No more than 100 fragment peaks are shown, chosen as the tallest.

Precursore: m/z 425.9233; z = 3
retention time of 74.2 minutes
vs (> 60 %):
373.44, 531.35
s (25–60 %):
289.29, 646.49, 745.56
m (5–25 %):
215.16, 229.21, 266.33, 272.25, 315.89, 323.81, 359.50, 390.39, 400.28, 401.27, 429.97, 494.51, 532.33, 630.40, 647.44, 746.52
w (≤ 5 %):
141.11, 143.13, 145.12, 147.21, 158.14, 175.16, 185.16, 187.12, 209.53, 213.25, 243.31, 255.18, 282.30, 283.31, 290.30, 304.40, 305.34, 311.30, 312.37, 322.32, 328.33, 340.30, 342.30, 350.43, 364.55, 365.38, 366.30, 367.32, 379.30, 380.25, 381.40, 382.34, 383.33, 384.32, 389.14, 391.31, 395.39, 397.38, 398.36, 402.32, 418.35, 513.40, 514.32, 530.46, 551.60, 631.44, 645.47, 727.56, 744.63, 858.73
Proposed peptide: [iTRAQ8plex]-LIDVLENR
Confidence: confident, 99%
Other candidates: none
Mods: an iTRAQ 8-plex tag on the N-terminus | Elemental formula: C49[13C]7H98N15[15N]O17 | Precursor error: -1.6 ppm | Bond coverage: 4 of 7 | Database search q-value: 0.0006 | Measured neutral mass: 1274.748 Da
What each peak is: [(145.12, "y2(2+)"), (175.16, "y1"), (266.33, "y4(2+)"), (272.25, "y2-NH3"), (289.29, "y2"), (315.89, "y5(2+)"), (323.81, "b3(2+)"), (373.44, "y6(2+) or b4(2+)"), (390.39, "a1"), (400.28, "y3-H2O"), (401.27, "y3-NH3"), (402.32, "y3-NH3 13C"), (494.51, "b6(2+)"), (531.35, "y4"), (532.33, "y4 13C"), (630.40, "y5"), (631.44, "y5 13C"), (646.49, "b3"), (647.44, "b3 13C"), (745.56, "b4"), (746.52, "b4 13C")]

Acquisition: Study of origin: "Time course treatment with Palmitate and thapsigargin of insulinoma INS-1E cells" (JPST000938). The sample comes from Rattus rattus. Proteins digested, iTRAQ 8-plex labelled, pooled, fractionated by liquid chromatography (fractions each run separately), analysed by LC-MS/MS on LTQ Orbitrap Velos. Experimental condition: material: INS-1E insulinoma cells; strain: INS-1E. Digested with trypsin. Note that the data were acquired on LTQ Orbitrap Velos with CID fragmentation. Fragments were measured at unit resolution, so match them within 0.5 m/z.